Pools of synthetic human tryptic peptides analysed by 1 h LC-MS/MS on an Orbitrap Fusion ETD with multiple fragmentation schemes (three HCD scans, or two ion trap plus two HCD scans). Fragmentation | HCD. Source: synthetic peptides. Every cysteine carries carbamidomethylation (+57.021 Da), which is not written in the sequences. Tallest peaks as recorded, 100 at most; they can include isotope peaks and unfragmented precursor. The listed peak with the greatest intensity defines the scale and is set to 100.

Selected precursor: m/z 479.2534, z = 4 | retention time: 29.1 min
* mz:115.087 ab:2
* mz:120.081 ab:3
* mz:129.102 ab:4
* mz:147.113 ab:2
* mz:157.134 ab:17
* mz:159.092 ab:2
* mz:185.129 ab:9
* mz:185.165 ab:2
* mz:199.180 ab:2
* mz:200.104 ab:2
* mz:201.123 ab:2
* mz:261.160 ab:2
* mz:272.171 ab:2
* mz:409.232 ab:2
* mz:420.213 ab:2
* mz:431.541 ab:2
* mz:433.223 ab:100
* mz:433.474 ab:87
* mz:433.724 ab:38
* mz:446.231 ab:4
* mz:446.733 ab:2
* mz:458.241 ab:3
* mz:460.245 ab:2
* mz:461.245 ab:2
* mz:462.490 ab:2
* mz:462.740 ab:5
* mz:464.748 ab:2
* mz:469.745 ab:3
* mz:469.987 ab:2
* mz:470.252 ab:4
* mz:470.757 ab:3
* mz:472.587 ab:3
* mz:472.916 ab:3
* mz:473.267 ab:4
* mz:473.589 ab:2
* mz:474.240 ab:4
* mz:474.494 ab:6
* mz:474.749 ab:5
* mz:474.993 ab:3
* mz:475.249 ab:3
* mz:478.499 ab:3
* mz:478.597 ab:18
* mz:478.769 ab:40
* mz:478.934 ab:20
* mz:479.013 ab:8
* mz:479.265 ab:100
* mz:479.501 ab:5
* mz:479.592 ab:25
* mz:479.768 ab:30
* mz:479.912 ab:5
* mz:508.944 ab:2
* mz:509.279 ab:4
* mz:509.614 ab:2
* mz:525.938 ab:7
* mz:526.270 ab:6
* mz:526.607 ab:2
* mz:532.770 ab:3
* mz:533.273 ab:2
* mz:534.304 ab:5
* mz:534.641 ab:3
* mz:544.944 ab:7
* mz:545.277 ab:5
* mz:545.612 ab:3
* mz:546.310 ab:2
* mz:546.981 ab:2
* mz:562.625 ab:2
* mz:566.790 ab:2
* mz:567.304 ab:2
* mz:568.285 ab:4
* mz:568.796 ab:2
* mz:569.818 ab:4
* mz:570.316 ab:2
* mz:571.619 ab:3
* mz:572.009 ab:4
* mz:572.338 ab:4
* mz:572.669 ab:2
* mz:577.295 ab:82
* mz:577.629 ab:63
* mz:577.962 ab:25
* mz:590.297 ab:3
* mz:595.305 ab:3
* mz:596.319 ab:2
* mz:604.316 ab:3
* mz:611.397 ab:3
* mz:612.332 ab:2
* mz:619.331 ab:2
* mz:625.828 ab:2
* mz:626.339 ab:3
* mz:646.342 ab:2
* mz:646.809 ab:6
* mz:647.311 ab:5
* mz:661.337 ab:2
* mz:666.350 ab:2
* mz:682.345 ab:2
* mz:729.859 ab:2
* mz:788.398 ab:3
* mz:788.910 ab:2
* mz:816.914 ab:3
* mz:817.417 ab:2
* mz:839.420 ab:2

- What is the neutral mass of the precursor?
  Applying (m/z − 1.00728) × 4 yields 1912.984 Da.

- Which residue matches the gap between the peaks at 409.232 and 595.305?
  It works out to 186.073, which fits tryptophan (W) (residue mass 186.079).

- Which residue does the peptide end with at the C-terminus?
  R (arginine).

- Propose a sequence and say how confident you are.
  ALPGPVRACTPQAWHPR
Confidence in the match: 98%

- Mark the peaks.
  a2 157.134; Imm-W 159.092; b2 185.129; y2 272.171; y3 409.232; y15^4+ 433.223; y15^4+ 13C 433.474; y15^4+ 13C2 433.724; y7^2+ 446.231; y7^2+ 13C 446.733; p-H2O^4+ 474.749; y13^3+ 525.938; y13^3+ 13C 526.270; y13^3+ 13C2 526.607; y14^3+ 544.944; y14^3+ 13C 545.277; y14^3+ 13C2 545.612; y15^3+ 577.295; y15^3+ 13C 577.629; y15^3+ 13C2 577.962; y4 595.305; y5 666.350; y13^2+ 788.398; y14^2+ 816.914; y14^2+ 13C 817.417